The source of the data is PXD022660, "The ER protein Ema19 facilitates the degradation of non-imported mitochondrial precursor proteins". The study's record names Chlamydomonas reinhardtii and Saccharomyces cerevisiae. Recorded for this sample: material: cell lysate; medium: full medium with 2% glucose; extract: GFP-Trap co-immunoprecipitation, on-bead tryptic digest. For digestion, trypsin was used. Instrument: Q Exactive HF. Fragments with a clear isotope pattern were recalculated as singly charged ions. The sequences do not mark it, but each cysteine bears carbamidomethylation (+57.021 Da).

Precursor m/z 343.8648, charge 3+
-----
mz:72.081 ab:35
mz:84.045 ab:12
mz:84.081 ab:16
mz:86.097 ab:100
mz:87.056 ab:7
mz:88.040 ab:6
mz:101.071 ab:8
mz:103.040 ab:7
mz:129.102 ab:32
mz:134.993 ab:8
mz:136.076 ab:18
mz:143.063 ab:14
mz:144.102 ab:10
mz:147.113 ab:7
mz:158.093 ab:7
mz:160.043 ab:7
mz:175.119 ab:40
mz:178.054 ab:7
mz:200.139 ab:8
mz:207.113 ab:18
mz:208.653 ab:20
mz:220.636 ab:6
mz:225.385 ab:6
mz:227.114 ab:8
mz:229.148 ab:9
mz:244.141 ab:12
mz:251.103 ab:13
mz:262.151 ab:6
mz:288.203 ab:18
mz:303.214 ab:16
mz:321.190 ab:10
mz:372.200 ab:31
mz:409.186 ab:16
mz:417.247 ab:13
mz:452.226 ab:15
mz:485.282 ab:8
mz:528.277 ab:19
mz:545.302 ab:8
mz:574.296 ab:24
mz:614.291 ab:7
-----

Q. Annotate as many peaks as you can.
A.
175.119: y1+ +R
288.203: y2+ +L
417.247: y3+ +E
545.302: y4+ +Q
244.141: b2+ +SR
372.200: b3+ +Q
485.282: b4+ +I
158.093: y1-NH3+
528.277: y4-NH3+
227.114: b2-NH3+
84.045: imm E-H2O
86.097: imm L/I
101.071: imm Q

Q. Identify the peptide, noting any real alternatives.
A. SRQIQELR, very strong

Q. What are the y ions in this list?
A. y1, y2, y3 and y4.

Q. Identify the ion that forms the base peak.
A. m/z 86.097 represents imm L/I, namely the immonium ion of leucine or isoleucine.

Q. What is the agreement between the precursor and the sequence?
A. -0.1 ppm, based on a calculated m/z of 343.8648.

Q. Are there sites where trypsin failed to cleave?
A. 1 missed, following R2.